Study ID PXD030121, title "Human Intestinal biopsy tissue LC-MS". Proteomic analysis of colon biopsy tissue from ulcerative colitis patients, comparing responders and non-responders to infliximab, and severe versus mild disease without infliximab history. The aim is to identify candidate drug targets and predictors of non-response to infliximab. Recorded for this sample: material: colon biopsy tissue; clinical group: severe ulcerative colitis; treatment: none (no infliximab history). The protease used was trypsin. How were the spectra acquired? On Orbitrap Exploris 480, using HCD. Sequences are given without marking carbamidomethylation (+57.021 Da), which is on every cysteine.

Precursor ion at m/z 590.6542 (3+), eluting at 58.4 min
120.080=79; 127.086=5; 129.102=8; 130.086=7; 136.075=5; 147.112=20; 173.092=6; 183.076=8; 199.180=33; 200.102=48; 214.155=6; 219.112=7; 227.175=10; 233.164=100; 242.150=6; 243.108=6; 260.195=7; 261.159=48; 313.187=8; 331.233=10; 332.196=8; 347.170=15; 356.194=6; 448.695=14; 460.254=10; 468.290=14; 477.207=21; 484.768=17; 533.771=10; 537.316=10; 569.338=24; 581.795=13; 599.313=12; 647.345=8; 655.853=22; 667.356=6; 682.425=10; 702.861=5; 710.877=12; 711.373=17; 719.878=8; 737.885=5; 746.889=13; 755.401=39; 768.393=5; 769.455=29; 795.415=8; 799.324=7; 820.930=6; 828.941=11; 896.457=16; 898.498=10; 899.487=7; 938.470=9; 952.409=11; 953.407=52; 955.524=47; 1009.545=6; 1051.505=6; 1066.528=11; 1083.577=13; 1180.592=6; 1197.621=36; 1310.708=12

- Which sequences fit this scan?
  LFAQINQGESITHALK - 99%

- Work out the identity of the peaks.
  m/z 120.080: imm. F
m/z 129.102: y1-H2O
m/z 130.086: y1-NH3
m/z 147.112: y1
m/z 200.102: int(AQ)
m/z 214.155: int(QI-CO)
m/z 219.112: int(FA)
m/z 233.164: a2
m/z 242.150: int(QI)
m/z 243.108: int(NQ)
m/z 260.195: y2
m/z 261.159: b2
m/z 313.187: int(AQI)
m/z 331.233: y3
m/z 332.196: b3
m/z 347.170: int(FAQ)
m/z 356.194: int(QIN)
m/z 460.254: b4
m/z 468.290: y4
m/z 569.338: y5
m/z 599.313: y11^2+
m/z 647.345: y12-NH3^2+
m/z 655.853: y12^2+
m/z 682.425: y6
m/z 710.877: y13-H2O^2+
m/z 711.373: y13-H2O^2+ iso1
m/z 719.878: y13^2+
m/z 755.401: y14^2+
m/z 769.455: y7
m/z 828.941: y15^2+
m/z 898.498: y8
m/z 955.524: y9
m/z 1083.577: y10
m/z 1180.592: y11-NH3
m/z 1197.621: y11
m/z 1310.708: y12

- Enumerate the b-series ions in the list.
  b2, b3 and b4.

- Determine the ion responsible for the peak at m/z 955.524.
  m/z 955.524 corresponds to y9, i.e. the last 9 residues (GESITHALK), charge 1+.

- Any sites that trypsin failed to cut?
  Zero missed sites.